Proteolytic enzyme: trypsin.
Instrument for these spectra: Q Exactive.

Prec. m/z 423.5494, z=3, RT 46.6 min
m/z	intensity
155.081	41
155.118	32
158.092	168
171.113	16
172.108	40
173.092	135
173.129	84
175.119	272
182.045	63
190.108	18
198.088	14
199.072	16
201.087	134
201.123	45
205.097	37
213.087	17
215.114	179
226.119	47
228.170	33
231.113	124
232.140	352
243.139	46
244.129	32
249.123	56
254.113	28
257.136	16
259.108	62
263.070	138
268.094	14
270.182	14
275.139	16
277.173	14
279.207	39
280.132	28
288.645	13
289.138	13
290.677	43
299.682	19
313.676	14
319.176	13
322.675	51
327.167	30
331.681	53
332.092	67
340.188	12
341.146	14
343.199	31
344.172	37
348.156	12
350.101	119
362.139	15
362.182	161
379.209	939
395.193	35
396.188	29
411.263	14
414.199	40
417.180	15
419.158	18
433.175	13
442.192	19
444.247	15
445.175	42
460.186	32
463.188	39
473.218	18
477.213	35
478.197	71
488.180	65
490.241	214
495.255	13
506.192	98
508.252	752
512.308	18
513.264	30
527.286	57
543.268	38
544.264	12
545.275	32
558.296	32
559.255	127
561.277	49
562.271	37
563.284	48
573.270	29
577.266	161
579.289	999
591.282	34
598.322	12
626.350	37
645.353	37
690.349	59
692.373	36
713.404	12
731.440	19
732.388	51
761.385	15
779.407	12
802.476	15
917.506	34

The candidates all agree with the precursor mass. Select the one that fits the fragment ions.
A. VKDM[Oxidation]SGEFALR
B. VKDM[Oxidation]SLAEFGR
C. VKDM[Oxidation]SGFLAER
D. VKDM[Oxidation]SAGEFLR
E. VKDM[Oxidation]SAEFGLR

B fits best.

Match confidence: 99%
What each peak is: 175.119 y1, 232.140 y2, 379.209 y3, 190.108 y3++, 508.252 y4, 579.289 y5, 692.373 y6, 779.407 y7, 228.170 b2, 343.199 b3, 577.266 b5, 289.138 b5++, 690.349 b6, 761.385 b7, 158.092 y1-NH3, 215.114 y2-NH3, 362.182 y3-NH3, 490.241 y4-H2O, 561.277 y5-H2O, 513.264 b5-CH4SO, 559.255 b5-H2O, 280.132 b5-H2O++, 626.350 b6-CH4SO, 173.092 int. AE-CO, 173.129 int. SL-CO, 201.087 int. AE, 201.123 int. SL, 205.097 int. FG, 244.129 int. KD, 263.070 int. DM[Oxidation], 332.092 int. DM[Oxidation]S-H2O, 348.156 int. M[Oxidation]SL, 350.101 int. DM[Oxidation]S, 463.188 int. DM[Oxidation]SL, 478.197 int. KDM[Oxidation]S